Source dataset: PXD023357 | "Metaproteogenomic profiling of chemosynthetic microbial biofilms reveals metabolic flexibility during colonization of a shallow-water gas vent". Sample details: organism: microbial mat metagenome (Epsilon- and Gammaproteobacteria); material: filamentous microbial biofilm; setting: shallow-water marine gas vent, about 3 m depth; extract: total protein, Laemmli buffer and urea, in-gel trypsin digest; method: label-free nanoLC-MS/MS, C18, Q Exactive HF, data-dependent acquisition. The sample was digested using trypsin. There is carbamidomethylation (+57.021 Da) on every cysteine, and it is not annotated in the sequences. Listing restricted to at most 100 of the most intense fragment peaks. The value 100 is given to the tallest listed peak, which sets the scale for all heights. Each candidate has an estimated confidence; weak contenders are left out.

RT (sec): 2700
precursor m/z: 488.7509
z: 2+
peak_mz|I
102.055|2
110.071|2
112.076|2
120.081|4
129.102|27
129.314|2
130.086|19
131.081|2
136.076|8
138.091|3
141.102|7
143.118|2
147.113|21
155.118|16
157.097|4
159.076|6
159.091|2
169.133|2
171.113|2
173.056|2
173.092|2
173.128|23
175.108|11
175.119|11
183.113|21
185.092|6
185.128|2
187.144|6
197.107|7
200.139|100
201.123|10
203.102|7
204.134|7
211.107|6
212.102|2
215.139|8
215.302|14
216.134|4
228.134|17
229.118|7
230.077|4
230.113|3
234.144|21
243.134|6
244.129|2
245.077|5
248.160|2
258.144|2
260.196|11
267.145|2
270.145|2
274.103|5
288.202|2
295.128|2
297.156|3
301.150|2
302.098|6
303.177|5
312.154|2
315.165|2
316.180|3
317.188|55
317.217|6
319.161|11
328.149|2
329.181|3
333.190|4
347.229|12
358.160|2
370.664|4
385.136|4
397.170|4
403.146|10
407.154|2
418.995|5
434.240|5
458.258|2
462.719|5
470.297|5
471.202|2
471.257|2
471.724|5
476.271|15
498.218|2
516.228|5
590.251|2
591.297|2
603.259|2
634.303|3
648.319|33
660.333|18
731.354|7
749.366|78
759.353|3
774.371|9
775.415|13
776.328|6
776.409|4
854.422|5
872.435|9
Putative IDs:
  NLTGN[Deamidated]ELSK (confidence 99%)
Molecular formula: C40H69N11O17
Theoretical neutral mass: 975.4873 Da
Matched intensity: 46%
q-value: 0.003
Matched peaks:
102.055 E immonium
129.102 y1-H2O
130.086 y1-NH3
147.113 y1
200.139 a2
211.107 b2-NH3
216.134 y2-H2O
228.134 b2
234.144 y2
274.103 int TGN[Deamidated]
302.098 int GN[Deamidated]E
312.154 b3-NH3
329.181 b3
347.229 y3
358.160 int N[Deamidated]EL
403.146 int TGN[Deamidated]E
458.258 y4-H2O
476.271 y4
591.297 y5
648.319 y6
731.354 y7-H2O
749.366 y7